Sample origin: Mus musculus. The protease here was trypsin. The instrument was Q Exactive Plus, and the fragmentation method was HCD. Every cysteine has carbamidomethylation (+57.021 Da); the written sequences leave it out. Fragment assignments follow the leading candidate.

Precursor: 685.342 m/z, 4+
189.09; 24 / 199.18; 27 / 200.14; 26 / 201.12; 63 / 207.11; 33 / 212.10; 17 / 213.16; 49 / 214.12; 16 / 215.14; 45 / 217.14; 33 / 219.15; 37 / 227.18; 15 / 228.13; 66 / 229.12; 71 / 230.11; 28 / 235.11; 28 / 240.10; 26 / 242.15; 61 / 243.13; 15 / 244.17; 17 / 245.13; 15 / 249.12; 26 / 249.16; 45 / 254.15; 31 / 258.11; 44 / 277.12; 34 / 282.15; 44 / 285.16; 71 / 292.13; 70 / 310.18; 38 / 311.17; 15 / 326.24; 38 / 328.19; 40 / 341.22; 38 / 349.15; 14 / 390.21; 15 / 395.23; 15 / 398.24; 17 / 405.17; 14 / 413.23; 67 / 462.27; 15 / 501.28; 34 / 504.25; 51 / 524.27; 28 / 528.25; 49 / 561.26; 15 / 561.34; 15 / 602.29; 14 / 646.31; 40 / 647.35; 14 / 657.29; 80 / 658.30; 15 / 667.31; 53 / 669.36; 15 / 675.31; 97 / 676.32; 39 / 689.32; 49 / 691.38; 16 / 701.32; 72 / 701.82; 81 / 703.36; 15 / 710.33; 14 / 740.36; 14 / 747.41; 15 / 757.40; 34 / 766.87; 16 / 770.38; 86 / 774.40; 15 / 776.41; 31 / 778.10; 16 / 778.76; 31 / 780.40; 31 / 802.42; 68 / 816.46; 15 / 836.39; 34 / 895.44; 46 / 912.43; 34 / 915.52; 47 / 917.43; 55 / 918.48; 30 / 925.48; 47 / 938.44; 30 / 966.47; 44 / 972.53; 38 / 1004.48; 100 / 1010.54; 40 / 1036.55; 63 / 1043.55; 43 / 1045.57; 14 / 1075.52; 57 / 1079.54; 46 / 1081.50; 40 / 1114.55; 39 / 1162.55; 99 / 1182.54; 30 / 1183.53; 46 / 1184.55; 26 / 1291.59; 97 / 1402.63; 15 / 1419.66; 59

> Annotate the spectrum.
413.23 → y3
207.11 → y3++
528.25 → y4
657.29 → y5
770.38 → y6
917.43 → y7
1004.48 → y8
1075.52 → y9
1162.55 → y10
1291.59 → y11
1419.66 → y12
710.33 → y12++
766.87 → y13++
912.43 → y16++
646.31 → y17+++
228.13 → b2
285.16 → b3
398.24 → b4
802.42 → b7
972.53 → b9
1043.55 → b10
1402.63 → y12-NH3
701.32 → y12-H2O++
701.82 → y12-NH3++
200.14 → a2
242.15 → internal-LGA
292.13 → internal-GAY

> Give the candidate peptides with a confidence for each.
INGIFEQLGAYIQESASFLEDTHR (confidence 0.99)

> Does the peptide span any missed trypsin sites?
No, none.

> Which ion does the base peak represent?
You are looking at y8 at m/z 1004.48, which corresponds to the last 8 residues (SFLEDTHR), charge 1+.

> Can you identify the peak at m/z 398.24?
m/z 398.24 is b4: the first 4 residues (INGI), charge 1+.

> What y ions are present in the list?
y3, y4, y5, y6, y7, y8, y9, y10, y11, y12, y13, y16 and y17.